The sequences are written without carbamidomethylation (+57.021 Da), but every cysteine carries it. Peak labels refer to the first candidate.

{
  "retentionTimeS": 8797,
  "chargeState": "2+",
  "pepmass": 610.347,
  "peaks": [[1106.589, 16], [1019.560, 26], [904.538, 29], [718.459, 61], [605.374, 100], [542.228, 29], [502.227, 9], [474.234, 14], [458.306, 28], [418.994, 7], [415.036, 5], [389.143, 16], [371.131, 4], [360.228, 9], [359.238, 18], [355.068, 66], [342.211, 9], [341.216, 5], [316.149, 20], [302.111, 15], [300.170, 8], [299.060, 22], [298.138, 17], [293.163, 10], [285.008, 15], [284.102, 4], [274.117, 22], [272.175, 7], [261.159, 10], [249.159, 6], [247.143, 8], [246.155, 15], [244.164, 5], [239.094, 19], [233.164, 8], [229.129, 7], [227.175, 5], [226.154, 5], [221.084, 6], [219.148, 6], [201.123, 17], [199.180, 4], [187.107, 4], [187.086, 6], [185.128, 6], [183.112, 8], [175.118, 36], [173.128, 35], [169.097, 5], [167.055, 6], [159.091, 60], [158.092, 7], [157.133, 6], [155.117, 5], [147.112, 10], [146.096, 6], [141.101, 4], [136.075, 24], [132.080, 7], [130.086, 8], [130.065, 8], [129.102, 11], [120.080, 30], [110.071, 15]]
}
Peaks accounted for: 120.080 (imm F); 157.133 (int(LA-CO)); 158.092 (y1-NH3); 159.091 (imm W); 173.128 (a2); 175.118 (y1); 183.112 (b2-H2O); 185.128 (int(LA)); 201.123 (b2); 219.148 (int(FV-CO)); 229.129 (y2-NH3); 233.164 (int(LF-CO)); 246.155 (y2); 247.143 (int(FV)); 261.159 (int(LF)); 272.175 (int(WL-CO)); 274.117 (int(DW-CO)); 298.138 (b3-H2O); 300.170 (int(WL)); 302.111 (int(DW)); 316.149 (b3); 342.211 (y3-NH3); 359.238 (y3); 360.228 (int(LFV)); 371.131 (int(SDW-H2O)); 389.143 (int(SDW)); 458.306 (y4); 474.234 (a4); 502.227 (b4); 605.374 (y5); 718.459 (y6); 904.538 (y7); 1019.560 (y8); 1106.589 (y9)
Best match: LSDWLFVLAR, probability 0.99
Mods: none
Intensity explained: 67%
Bond coverage: 9 of 9
Measured neutral mass: 1218.679 Da
Order not shown by the fragments: none

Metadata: The proteins underwent trypsin digestion. Data were collected with HCD fragmentation on Q Exactive.